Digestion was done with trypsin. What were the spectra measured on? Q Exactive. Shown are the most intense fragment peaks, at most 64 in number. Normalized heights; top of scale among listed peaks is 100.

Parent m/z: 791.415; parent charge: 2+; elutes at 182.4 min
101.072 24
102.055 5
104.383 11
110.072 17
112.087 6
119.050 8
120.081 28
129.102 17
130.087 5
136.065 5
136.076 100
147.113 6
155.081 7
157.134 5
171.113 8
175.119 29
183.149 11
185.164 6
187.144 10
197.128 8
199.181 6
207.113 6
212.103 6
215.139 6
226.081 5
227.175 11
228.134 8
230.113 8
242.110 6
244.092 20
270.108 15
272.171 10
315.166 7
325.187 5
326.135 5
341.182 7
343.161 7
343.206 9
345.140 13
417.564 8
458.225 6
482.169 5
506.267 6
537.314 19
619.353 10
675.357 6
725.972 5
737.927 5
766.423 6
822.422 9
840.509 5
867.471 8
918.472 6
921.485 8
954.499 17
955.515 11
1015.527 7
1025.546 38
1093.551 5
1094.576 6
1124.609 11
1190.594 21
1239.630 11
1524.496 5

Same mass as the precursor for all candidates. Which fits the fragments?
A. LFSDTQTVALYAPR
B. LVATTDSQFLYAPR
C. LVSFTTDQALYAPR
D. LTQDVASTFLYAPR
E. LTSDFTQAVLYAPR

D, i.e. LTQDVASTFLYAPR. Match counts for b and y ions: 6 for A, 7 for B, 6 for C, 13 for D and 7 for E.

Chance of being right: 0.99
Assigned peaks:
136.076,Y immonium
1025.546,y9+
175.119,y1+
120.081,F immonium
101.072,Q immonium
244.092,int QD
954.499,y8+
345.140,int TQD
1124.609,y10+
1239.630,b11+
619.353,y5+
187.144,a2+
272.171,y2+
343.206,y3+
867.471,y7+
197.128,b2-H2O+
171.113,int VA
230.113,int TQ
343.161,int QDV
506.267,y4+
212.103,int TQ-H2O
112.087,R-NH3 immonium
675.357,y12-H2O++
215.139,b2+
458.225,b4+
766.423,y6+
325.187,b3-H2O+